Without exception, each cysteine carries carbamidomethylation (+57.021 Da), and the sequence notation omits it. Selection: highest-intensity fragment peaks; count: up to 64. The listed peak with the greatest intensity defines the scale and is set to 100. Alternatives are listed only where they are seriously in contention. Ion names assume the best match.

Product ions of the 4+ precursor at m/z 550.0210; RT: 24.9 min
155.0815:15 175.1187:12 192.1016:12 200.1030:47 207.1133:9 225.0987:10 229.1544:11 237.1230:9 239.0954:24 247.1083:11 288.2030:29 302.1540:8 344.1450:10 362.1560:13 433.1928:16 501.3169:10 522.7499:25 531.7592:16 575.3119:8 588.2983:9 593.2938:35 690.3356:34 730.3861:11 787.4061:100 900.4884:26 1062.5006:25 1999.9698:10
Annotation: 175.1187 is y1, 288.2030 is y2, 575.3119 is y5, 690.3356 is y6, 1062.5006 is y9, 531.7592 is y9^2+, 588.2983 is y10^2+, 225.0987 is b2, 362.1560 is b3, 433.1928 is b4, 302.1540 is b6^2+, 522.7499 is y9-H2O^2+, 344.1450 is b3-H2O
Top hit: SHHALGANSFIEDKDTGELR
Posterior probability: 99%
Runners-up: -
Share of listed intensity explained: 40%
Cleavages seen: 10 of 19
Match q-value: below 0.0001
Protein: Large ribosomal subunit protein bL32 (rpmF, B8GW65)
Apparently also in the isolation window: GAALGNDVNLR, charge 2, m/z 550.30; its peaks: 200.1030 is b3, 501.3169 is y4, 730.3861 is y6, 787.4061 is y7, 900.4884 is y8

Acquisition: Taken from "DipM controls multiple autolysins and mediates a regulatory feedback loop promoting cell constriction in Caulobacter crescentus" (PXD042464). The sample was sourced from Caulobacter vibrioides. Peptides were generated by digestion with trypsin. Instrument: Q Exactive Plus; fragmentation: HCD.